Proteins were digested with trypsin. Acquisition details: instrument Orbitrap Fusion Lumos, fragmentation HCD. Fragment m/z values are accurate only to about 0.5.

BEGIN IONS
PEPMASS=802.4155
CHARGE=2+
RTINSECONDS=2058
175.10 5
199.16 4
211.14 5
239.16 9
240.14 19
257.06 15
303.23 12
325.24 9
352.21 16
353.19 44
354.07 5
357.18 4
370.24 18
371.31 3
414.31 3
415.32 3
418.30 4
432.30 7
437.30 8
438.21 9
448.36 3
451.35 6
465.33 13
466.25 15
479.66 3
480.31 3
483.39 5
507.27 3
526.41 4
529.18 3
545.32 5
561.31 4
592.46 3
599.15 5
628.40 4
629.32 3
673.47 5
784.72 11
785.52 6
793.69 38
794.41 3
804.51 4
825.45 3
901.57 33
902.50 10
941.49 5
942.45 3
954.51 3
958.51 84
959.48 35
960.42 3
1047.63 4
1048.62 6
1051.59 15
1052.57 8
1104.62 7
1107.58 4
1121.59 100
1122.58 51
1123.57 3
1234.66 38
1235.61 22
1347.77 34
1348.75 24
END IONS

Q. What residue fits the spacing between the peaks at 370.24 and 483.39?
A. Spacing 113.15 -> leucine or isoleucine (L/I), residue mass 113.08.

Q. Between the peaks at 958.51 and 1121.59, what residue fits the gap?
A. The spacing comes out at 163.08. That corresponds to tyrosine (Y), residue mass 163.06.

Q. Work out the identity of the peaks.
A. [(175.10, "y1"), (303.23, "y2"), (432.30, "y3"), (545.32, "y4"), (673.47, "y5"), (804.51, "y6"), (901.57, "y7"), (451.35, "y7++"), (958.51, "y8"), (1121.59, "y9"), (561.31, "y9++"), (1234.66, "y10"), (1347.77, "y11"), (257.06, "b2"), (370.24, "b3"), (483.39, "b4"), (414.31, "y3-H2O"), (941.49, "y8-NH3"), (1104.62, "y9-NH3"), (239.16, "b2-H2O"), (240.14, "b2-NH3"), (352.21, "b3-H2O"), (353.19, "b3-NH3"), (465.33, "b4-H2O"), (466.25, "b4-NH3"), (628.40, "b5-H2O"), (793.69, "precursor-H2O++"), (354.07, "b3-NH3 M+1"), (371.31, "b3 M+1"), (902.50, "y7 M+1"), (942.45, "y8-NH3 M+1"), (959.48, "y8 M+1"), (1122.58, "y9 M+1"), (1235.61, "y10 M+1"), (1348.75, "y11 M+1")]

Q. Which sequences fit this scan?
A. {"QQLIYGPMQIEQR": "secure, 99%"}

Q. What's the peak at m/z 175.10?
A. The ion at m/z 175.10 is y1, corresponding to the last residue (R), charge 1+.

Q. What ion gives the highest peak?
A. m/z 1121.59 is labelled y9, which refers to the last 9 residues (YGPMQIEQR), charge 1+.

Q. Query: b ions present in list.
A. b2, b3 and b4.